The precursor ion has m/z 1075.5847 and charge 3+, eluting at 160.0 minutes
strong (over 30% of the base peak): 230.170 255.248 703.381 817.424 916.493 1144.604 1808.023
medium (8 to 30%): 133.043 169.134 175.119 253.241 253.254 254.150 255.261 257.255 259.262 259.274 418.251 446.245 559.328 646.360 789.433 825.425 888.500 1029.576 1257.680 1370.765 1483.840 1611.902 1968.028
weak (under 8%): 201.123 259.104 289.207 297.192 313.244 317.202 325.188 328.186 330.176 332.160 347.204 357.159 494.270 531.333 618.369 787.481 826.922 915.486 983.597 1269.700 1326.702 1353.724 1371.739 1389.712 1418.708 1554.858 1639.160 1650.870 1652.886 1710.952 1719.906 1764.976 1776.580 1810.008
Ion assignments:
175.119	y1
347.204	y3
494.270	y4
825.425	y7
1370.765	y10
1483.840	y11
1611.902	y13
1808.023	y15
317.202	b1
446.245	b2
559.328	b3
646.360	b4
703.381	b5
817.424	b6
916.493	b7
1029.576	b8
1144.604	b9
1257.680	b10
330.176	y3-NH3
1353.724	y10-NH3
289.207	a1
418.251	a2
531.333	a3
618.369	a4
789.433	a6
888.500	a7
201.123	int. LS
254.150	int. PVG
259.104	int. SGN
325.188	int. PVGA
328.186	int. VID
332.160	int. PYA
357.159	int. C[Carbamidomethyl]PV
133.043	C(cam) immonium
230.170	tag ion
Best hit: [TMT6plex]-SELSGNVIDLC[Carbamidomethyl]PVGALTSK[TMT6plex]PYAFTAR, 0.99
Chemical formula: C138[13C]8H236N34[15N]2O43S | Calculated monoisotopic mass: 3223.7317 Da | Precursor mass error: +0.2 ppm | Matched intensity: 70% | Bonds covered: 18 of 25 | Protein's organism: Mytilus galloprovincialis | Precursor neutral mass: 3223.732 Da

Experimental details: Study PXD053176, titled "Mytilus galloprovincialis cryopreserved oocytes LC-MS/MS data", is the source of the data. The material is from Mytilus galloprovincialis. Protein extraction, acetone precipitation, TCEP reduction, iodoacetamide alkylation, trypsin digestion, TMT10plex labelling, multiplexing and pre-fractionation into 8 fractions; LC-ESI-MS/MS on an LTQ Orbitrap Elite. The sample: material: oocytes; multiplexed conditions: seawater control, DMSO 1.5 M, ethylene glycol 1.5 M, each cryoprotectant with flash freezing or monitored slow freezing; fraction: 7. Digested with trypsin. Instrument used: LTQ Orbitrap Elite.